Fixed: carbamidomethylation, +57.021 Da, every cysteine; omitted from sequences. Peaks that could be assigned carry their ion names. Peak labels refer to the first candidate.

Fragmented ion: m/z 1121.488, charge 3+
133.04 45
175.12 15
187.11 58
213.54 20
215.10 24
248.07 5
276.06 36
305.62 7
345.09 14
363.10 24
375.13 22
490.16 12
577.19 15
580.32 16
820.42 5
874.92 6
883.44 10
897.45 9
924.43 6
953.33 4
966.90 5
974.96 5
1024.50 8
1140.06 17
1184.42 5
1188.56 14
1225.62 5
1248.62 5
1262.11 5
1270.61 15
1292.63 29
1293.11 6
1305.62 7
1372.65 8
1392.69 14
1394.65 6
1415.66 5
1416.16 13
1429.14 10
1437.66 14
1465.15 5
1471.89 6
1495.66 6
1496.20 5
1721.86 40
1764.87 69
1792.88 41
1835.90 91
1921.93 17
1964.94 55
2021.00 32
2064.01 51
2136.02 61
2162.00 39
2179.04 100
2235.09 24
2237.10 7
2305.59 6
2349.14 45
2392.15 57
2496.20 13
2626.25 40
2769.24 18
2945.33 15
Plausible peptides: unassigned

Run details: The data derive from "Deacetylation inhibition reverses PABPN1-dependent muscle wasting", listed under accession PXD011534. This one is from Mus musculus. The sample: genotype: PABPN1 knockdown (shRNA); extract: acetyl-lysine peptide enrichment. Peptides were generated by digestion with trypsin. Note that the instrument was Q Exactive.